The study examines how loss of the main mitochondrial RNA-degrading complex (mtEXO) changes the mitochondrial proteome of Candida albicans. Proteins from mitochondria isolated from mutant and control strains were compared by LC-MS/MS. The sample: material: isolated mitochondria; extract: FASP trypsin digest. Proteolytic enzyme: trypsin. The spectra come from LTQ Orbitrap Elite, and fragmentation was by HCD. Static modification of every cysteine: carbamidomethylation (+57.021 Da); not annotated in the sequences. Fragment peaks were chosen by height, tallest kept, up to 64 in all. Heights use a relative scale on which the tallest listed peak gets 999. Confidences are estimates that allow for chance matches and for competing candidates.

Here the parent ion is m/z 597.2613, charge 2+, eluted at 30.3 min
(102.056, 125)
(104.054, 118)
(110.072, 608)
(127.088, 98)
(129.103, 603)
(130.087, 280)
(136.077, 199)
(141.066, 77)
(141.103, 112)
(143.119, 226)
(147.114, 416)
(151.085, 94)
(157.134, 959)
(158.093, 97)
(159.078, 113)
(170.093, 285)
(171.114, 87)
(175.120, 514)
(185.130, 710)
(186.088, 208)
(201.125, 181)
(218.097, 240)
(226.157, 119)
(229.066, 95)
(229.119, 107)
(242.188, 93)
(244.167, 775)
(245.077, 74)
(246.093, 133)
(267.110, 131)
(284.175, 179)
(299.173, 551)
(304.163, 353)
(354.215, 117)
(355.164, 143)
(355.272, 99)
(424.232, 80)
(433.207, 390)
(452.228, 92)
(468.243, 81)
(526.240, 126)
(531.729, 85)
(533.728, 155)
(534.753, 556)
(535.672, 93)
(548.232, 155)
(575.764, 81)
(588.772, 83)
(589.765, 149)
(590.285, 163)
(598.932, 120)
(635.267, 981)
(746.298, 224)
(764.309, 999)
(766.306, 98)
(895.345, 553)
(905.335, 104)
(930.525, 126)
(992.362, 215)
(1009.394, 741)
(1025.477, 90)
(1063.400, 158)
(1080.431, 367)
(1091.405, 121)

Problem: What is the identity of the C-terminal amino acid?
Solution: It is arginine (R).

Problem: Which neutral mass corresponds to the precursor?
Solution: 1192.508 Da, from (m/z − 1.00728) × 2.

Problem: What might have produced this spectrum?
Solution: LANMESDEER
Estimated confidence: firm, 99%

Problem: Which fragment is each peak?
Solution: [(764.309, "y_6+"), (635.267, "y_5+"), (157.134, "a_2+"), (1009.394, "y_8+"), (185.130, "b_2+"), (895.345, "y_7+"), (299.173, "b_3+"), (175.120, "y_1+"), (433.207, "y_3+"), (1080.431, "y_9+"), (304.163, "y_2+"), (218.097, "internal NM-CO"), (746.298, "y_6-H2O+"), (992.362, "y_8-NH3+"), (186.088, "internal AN"), (1063.400, "y_9-NH3+"), (548.232, "y_4+"), (246.093, "internal NM"), (102.056, "immonium E"), (104.054, "immonium M"), (158.093, "y_1-NH3+"), (245.077, "internal DE")]

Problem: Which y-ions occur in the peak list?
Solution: y1, y2, y3, y4, y5, y6, y7, y8 and y9.

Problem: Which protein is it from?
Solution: Obg-like ATPase 1 (YBN5, A0A1D8PDE8), residues 273 to 282.

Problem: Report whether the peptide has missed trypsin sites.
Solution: Missed cleavages: none.

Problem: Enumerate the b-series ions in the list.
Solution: b2 and b3.